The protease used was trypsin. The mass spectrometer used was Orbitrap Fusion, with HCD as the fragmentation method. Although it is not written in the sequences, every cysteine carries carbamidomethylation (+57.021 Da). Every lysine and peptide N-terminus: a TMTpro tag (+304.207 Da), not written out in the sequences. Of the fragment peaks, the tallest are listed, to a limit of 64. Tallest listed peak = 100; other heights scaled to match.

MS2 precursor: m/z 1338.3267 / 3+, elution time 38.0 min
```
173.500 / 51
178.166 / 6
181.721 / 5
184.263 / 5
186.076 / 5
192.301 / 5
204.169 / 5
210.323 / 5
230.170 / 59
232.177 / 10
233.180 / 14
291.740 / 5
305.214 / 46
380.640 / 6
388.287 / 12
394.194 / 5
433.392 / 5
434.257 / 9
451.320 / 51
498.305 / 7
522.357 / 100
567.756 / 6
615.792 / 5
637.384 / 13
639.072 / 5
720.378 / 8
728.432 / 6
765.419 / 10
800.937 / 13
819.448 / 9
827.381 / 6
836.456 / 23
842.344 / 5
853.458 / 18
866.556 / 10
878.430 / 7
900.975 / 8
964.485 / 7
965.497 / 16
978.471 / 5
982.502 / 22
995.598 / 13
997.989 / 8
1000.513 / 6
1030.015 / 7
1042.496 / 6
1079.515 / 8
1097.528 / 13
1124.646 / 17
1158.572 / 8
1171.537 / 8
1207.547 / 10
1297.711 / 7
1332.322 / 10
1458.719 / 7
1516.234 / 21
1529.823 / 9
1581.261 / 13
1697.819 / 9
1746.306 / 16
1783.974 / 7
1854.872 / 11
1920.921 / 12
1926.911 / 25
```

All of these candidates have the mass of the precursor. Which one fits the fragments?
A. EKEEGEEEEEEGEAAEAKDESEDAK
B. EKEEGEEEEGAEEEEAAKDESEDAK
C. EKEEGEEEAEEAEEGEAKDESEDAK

B: EKEEGEEEEGAEEEEAAKDESEDAK. How many b and y ions does each candidate match? 22 for A, 25 for B and 18 for C.

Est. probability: 99%
What each peak is:
451.32	y1+
522.36	y2+
637.38	y3+
853.46	y5+
982.50	y6+
1097.53	y7+
1529.82	y8+
765.42	y8++
800.94	y9++
836.46	y10++
900.98	y11++
965.50	y12++
1030.02	y13++
1158.57	y16++
434.26	b1+
866.56	b2+
995.60	b3+
498.31	b3++
1124.65	b4+
720.38	b7++
1042.50	b13++
1171.54	b15++
1458.72	b18++
1516.23	b19++
1746.31	b23++
964.49	y6-H2O+
1079.52	y7-H2O+
1332.32	precursor-H2O+++
305.21	intact tag